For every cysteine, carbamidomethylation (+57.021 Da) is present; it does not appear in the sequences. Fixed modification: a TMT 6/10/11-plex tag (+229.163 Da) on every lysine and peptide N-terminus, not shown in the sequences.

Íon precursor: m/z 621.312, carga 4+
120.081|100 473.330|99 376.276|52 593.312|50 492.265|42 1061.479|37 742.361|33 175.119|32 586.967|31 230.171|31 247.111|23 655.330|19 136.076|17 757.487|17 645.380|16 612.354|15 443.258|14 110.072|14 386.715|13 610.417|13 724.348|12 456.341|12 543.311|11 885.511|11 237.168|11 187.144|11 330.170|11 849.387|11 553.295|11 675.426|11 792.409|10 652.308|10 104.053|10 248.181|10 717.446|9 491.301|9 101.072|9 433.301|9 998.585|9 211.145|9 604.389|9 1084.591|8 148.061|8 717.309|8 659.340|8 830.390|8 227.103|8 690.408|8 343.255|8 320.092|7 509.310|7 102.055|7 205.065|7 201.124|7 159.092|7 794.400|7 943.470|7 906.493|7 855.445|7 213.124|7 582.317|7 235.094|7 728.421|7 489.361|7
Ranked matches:
#1 YFDSFGDLSSASAIM[+15.9949]GN[+0.9840]PK [0.90]
Modified residues: oxidation on M15 and deamidation on N17
Formula: C105[13C]8H170N22[15N]2O36S
Monoisotopic mass: 2481.2139 Da
Intensity explained: 43%
Observed mass: 2481.219 Da
Order not shown by the fragments: Y1-D3, F5-D7, L8-I14, G16-N17
Matched peaks:
  376.276 y1
  473.330 y2
  237.168 y2++
  645.380 y4
  792.409 y5
  655.330 b3
  742.361 b4
  1061.479 b7
  724.348 b4-H2O
  320.092 internal M[+15.9949]GN[+0.9840]
  104.053 immonium M
  120.081 immonium F
  136.076 immonium Y
  230.171 intact tag

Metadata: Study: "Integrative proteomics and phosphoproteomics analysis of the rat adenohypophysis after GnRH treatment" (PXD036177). The sample analysed here came from Rattus norvegicus. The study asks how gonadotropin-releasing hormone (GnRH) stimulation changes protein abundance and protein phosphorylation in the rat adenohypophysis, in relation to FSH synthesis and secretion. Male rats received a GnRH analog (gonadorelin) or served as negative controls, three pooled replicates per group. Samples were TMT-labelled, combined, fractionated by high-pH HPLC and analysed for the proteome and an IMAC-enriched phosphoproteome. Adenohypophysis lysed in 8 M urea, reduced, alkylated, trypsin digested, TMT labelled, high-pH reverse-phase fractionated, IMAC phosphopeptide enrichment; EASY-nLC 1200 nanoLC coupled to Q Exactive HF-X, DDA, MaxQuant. Sample details: material: adenohypophysis; multiplexed conditions: negative control and GnRH (gonadorelin) treated. enzyme=trypsin. MS2 fragmentation method: HCD.